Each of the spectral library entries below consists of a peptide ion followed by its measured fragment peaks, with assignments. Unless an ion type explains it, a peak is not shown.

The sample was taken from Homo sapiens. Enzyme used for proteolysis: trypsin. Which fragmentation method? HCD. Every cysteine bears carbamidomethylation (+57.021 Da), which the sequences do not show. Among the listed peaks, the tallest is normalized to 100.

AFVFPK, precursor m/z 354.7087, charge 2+
* 120.0813 → 91 imm. F
* 129.1027 → 15 y1-H2O
* 130.0867 → 4 y1-NH3
* 147.1131 → 13 y1
* 191.1183 → 70 a2
* 217.1338 → 2 int(FP-CO)
* 219.1136 → 13 b2
* 219.1492 → 12 int(FV-CO)
* 226.1556 → 24 y2-H2O
* 227.1391 → 3 y2-NH3
* 244.1661 → 100 y2
* 245.1309 → 3 int(FP)
* 247.1451 → 6 int(FV)
* 373.2235 → 2 y3-H2O
* 391.2347 → 19 y3
* 490.3035 → 21 y4
* 637.3721 → 4 y5
Estimated confidence: high

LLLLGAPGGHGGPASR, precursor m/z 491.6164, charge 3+
* 110.0713 → 3 imm. H
* 171.1123 → 2 int(LG)
* 175.1184 → 3 y1
* 199.1806 → 64 a2
* 227.1753 → 49 b2
* 242.1497 → 6 int(LGA)
* 284.1969 → 14 int(LLG)
* 340.2595 → 7 b3
* 341.1749 → 10 y7 2+
* 349.1603 → 2 int(PGGH)
* 355.2323 → 2 int(LLGA)
* 369.6853 → 6 y8 2+
* 398.1955 → 3 y9 2+
* 406.1802 → 2 int(PGGHG)
* 430.2455 → 3 y4
* 437.7184 → 14 y10-H2O 2+
* 446.7228 → 100 y10 2+
* 482.2419 → 4 y11 2+
* 487.2609 → 8 y5
* 510.7526 → 18 y12 2+
* 544.2847 → 26 y6
* 567.2980 → 13 y13 2+
* 681.3408 → 9 y7
* 738.3666 → 6 y8
* 795.3873 → 9 y9
* 892.4418 → 28 y10
* 1020.4973 → 7 y12
Estimated confidence: high

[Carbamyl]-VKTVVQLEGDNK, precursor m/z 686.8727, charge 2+
* 129.1019 → 100 y1-H2O
* 147.1125 → 12 y1
* 173.1280 → 10 int(TV-CO)
* 201.1229 → 15 int(TV)
* 228.1339 → 13 int(VQ)
* 244.1287 → 9 y2-NH3
* 254.1492 → 29 b2-NH3
* 261.1550 → 24 y2
* 271.1757 → 31 b2
* 354.2127 → 10 b3-H2O
* 355.1969 → 17 b3-NH3
* 372.2232 → 14 b3
* 433.2026 → 33 y4
* 562.2460 → 24 y5
* 675.3290 → 27 y6
* 786.3616 → 16 y7-NH3
* 803.3881 → 17 y7
* 902.4577 → 45 y8
* 1001.5244 → 16 y9
* 1102.5708 → 54 y10
Estimated confidence: high

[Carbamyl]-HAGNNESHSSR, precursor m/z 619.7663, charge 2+
* 110.0714 → 100 imm. H
* 153.0771 → 32 a1
* 175.1189 → 11 y1
* 181.0720 → 29 b1
* 207.0876 → 11 int(SH-H2O)
* 225.0984 → 3 int(SH)
* 252.1097 → 9 b2
* 262.1510 → 6 y2
* 349.1831 → 11 y3
* 406.1480 → 6 b4-NH3
* 486.2416 → 6 y4
* 573.2740 → 13 y5
* 684.3023 → 4 y6-H2O
* 702.3176 → 5 y6
* 816.3594 → 7 y7
* 913.3801 → 3 y8-NH3
* 930.4056 → 4 y8
* 970.3976 → 6 y9-NH3
* 987.4258 → 26 y9
* 1058.4626 → 26 y10
Estimated confidence: high